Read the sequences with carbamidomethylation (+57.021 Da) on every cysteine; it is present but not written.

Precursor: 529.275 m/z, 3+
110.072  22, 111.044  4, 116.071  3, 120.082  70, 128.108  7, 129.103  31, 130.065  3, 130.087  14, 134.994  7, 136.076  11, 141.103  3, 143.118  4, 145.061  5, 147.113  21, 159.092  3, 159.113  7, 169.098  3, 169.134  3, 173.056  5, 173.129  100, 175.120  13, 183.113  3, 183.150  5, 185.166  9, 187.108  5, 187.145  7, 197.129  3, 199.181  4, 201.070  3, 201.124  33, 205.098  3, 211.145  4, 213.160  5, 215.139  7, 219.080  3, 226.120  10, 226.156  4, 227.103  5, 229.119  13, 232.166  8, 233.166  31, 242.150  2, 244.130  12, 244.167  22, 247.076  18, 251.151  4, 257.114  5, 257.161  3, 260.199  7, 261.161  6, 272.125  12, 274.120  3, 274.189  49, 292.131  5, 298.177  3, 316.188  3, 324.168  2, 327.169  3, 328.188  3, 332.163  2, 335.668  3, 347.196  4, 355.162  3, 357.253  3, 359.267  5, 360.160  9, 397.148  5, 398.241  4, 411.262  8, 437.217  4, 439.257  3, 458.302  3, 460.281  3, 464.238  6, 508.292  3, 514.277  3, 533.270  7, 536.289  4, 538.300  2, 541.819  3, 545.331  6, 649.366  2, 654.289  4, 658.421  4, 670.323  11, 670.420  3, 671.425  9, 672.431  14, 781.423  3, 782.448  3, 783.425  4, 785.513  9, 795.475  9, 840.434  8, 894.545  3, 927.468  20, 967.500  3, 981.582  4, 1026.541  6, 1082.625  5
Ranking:
  SIMDIVSGLHSGDVR | 99%
Mods: none | Formula: C66H112N20O23S | Theoretical neutral mass: 1584.7930 Da | Intensity explained: 38% | Cleavages seen: 9 of 14 | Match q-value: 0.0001 | Observed mass: 1584.803 Da | Order taken from the database: S1-I2, D4-I5, G8-L9, S11-D13
Marked peaks: y_1 (175.12), y_2 (274.19), y_5 (533.27), y_6 (670.32), y_6++ (335.67), y_8 (840.43), y_9 (927.47), y_9++ (464.24), y_10 (1026.54), b_2 (201.12), b_3 (332.16), y_2-NH3 (257.16), b_2-H2O (183.11), a_2 (173.13), int. VSG-H2O (226.12), int. VSG (244.13), int. GDV (272.13), int. DIV (328.19), int. IMD (360.16), int. HSGD (397.15), H immonium (110.07)
Probably mixed in: LFGSVTSVHIADVLK (3+), giving y_1 (147.11), y_2 (260.20), b_2 (261.16), y_3 (359.27), y_5 (545.33), y_6 (658.42), y_7 (795.48), y_8 (894.55), y_9 (981.58), y_10 (1082.63)

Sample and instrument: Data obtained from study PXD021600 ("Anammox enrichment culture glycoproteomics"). The study covers Candidatus Kuenenia stuttgartensis and Candidatus Brocadia sapporoensis. Sample conditions: material: enrichment culture biomass. The enzyme used for digestion was trypsin. MS2 spectra: HCD, acquired on Q Exactive.